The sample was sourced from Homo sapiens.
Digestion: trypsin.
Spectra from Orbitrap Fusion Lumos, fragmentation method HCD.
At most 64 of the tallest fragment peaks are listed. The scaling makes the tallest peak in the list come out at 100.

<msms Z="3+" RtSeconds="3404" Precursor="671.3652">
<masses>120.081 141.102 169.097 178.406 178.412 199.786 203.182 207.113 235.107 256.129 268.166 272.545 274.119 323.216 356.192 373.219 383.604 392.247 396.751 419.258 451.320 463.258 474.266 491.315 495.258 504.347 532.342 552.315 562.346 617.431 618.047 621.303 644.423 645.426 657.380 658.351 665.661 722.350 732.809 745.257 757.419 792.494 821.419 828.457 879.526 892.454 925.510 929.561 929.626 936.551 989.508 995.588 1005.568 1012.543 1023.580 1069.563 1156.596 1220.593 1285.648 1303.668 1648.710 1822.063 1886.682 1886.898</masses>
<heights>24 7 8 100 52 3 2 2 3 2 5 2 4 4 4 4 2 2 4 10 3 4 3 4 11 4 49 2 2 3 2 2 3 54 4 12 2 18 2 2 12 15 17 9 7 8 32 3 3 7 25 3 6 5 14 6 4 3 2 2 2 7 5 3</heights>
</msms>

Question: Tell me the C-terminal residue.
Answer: R, that is, arginine.

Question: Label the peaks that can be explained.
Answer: Imm-F at 120.08, internal PA-CO at 141.10, internal PA at 169.10, internal FS-CO at 207.11, internal FS at 235.11, internal SPA at 256.13, internal PAV at 268.17, y(3)-NH3+ at 356.19, y(3)+ at 373.22, b(1)+ at 419.26, y(9)-CH4SO++ at 463.26, y(4)+ at 474.27, y(9)++ at 495.26, a(2)+ at 504.35, b(2)+ at 532.34, a(3)+ at 617.43, y(5)+ at 621.30, b(3)+ at 645.43, y(6)-CH4SO+ at 658.35, y(6)+ at 722.35, y(7)-CH4SO+ at 757.42, b(4)+ at 792.49, y(7)+ at 821.42, y(8)-CH4SO+ at 828.46, b(5)+ at 879.53, y(8)+ at 892.45, y(9)-CH4SO+ at 925.51, b(6)+ at 936.55, y(9)+ at 989.51, a(7)+ at 995.59, b(7)-H2O+ at 1005.57, y(10)-CH4SO+ at 1012.54, b(7)+ at 1023.58, y(11)-CH4SO+ at 1069.56, y(12)-CH4SO+ at 1156.60, y(12)+ at 1220.59, y(13)-CH4SO+ at 1303.67

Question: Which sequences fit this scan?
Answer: (tmtpro)-NLLFSGSPAVTM(ox)TPTR
Confidence: 0.99

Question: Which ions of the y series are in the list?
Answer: y3, y4, y5, y6, y7, y8, y9 and y12.

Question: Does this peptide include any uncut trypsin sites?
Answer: None were missed.

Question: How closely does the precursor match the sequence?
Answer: The deviation from the calculated m/z of 671.3650 is +0.2 ppm.